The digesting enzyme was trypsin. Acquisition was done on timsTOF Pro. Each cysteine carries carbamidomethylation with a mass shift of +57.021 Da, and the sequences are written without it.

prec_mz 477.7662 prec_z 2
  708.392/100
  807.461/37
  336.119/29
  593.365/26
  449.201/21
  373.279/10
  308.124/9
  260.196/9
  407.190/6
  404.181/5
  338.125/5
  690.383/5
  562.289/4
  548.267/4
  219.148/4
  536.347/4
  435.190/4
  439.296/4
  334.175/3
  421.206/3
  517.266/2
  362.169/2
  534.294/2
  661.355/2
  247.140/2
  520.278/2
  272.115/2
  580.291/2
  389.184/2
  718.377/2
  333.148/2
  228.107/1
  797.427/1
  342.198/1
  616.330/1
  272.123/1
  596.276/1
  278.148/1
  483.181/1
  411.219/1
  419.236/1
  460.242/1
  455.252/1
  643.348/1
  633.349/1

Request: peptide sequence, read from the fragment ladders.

The precursor m/z of 477.7662 at charge 2+ translates to a neutral mass of 953.518 Da.

y series (read from the C-terminus; start 19.018, water plus a proton):
y2 260.196: +241.178 = a gap that may be K + L/I (this step gives no order)
y3 373.279: +113.083 = L/I
y4 536.347: +163.068 = Y
y5 593.365: +57.018 = G
y6 708.392: +115.027 = D
y7 807.461: +99.069 = V
Last y -> MH+ (whole peptide): 147.06 = F

b ladder, starting at 1.007 for a proton, read from the N-terminus:
b2 247.140: +246.133 = a gap that may be F + V (this step gives no order)
b3 362.169: +115.029 = D

So far the sequence reads FVDGYL[gap 241.178], with masses in place of the unread parts. Each L may be isoleucine.

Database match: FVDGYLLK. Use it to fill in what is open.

- LK: calculated 241.179, observed 241.178
Its calculated mass is 953.522 Da, and the precursor gives 953.518.

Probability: 99%
Fragment assignments: y2 +LK at 260.20, y3 +L at 373.28, y4 +Y at 536.35, y5 +G at 593.37, y6 +D at 708.39, y7 +V at 807.46, b2 +FV at 247.14, b3 +D at 362.17, y6-H2O at 690.38, a2 at 219.15, a3 at 334.18, VDG internal at 272.12, DGY internal at 336.12, DGYL internal at 449.20